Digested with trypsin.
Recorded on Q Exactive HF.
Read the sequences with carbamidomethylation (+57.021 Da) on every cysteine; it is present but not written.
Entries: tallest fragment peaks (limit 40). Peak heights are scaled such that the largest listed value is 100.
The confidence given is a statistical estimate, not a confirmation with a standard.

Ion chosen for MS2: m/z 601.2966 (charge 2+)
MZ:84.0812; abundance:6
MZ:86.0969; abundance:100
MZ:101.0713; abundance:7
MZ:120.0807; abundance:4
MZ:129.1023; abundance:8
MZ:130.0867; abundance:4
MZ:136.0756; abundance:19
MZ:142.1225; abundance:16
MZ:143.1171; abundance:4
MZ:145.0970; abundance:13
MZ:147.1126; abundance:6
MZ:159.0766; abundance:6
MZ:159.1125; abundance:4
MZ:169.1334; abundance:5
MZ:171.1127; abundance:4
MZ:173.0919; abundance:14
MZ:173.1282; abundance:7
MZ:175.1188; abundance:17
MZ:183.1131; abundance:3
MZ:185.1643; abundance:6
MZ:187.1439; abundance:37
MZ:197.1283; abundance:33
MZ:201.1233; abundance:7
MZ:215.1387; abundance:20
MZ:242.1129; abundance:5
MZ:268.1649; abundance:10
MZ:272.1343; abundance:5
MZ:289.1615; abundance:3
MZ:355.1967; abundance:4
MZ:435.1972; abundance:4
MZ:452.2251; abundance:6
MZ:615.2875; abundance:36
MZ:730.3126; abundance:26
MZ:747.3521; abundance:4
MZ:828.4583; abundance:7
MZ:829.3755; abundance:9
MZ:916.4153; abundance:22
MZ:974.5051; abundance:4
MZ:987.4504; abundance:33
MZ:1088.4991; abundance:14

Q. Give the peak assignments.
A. 175.1188 is y1, 289.1615 is y2, 452.2251 is y3, 615.2875 is y4, 730.3126 is y5, 829.3755 is y6, 916.4153 is y7, 987.4504 is y8, 1088.4991 is y9, 215.1387 is b2, 272.1343 is y2-NH3, 435.1972 is y3-NH3, 197.1283 is b2-H2O, 268.1649 is b3-H2O, 355.1967 is b4-H2O, 187.1439 is a2, 145.0970 is internal TA-CO, 159.0766 is internal AS, 173.0919 is internal TA, 86.0969 is imm L/I, 136.0756 is imm Y

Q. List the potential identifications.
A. ITASVDYYNR
Reliability: very strong, 99%

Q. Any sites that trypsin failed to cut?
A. Missed cleavages: none.

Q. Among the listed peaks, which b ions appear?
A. b2.